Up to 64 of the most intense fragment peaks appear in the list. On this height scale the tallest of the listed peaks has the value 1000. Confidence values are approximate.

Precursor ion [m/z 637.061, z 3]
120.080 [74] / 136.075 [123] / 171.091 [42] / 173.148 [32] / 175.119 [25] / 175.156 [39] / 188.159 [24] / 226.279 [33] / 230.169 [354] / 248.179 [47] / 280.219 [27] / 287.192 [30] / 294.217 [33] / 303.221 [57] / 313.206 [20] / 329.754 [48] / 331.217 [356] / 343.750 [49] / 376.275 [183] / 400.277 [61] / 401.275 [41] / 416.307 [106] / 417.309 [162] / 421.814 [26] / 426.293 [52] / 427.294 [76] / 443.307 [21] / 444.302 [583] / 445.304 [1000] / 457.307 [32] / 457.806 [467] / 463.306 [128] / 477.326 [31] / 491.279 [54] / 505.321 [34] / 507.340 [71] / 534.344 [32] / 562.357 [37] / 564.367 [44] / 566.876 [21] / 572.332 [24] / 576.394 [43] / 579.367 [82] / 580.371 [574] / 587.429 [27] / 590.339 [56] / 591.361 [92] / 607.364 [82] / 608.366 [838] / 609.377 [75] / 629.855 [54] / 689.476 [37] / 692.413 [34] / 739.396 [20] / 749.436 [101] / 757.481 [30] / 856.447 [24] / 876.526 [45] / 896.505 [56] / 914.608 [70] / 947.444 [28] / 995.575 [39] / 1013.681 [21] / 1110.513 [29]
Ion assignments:
376.275,y1 +K[TMT6plex]
463.306,y2 +S
534.344,y3 +A
591.361,y4 +G
692.413,y5 +T
749.436,y6 +G
896.505,y7 +F
995.575,y8 +V
587.429,b1 +[TMT6plex]-K[TMT6plex]
294.217,b1²⁺
343.750,b2²⁺ +V
914.608,b4 +LD
457.806,b4²⁺
1013.681,b5 +V
507.340,b5²⁺
609.377,b7²⁺ +FG
445.304,y2-H2O
120.080,immonium F
230.169,intact tag
Candidates, best first:
1. [TMT6plex]-K[TMT6plex]VLDVFGTGASK[TMT6plex] - 99%
PTMs: a TMT 6/10/11-plex tag on the N-terminus, a TMT 6/10/11-plex tag on K1 and a TMT 6/10/11-plex tag on K12
Molecular formula: C79[13C]12H152N17[15N]3O23
Theoretical neutral mass: 1908.1653 Da
Intensity explained: 41%
Bonds covered: 10 of 11
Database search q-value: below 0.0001
Protein match: Transmembrane protein 135 (TMEM135, Q86UB9)
Measured neutral mass: 1908.161 Da
Order not fixed by the main ion series: L3-D4

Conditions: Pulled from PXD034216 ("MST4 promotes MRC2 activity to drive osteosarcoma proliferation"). Taxon: Homo sapiens. Experimental condition: strain: SaOS-2; material: osteosarcoma cells; tmt mix: MST4 overexpression and empty vector control, three replicates each. Digestion protease: trypsin. Peptides were fragmented with HCD and the spectra were recorded on Orbitrap Fusion.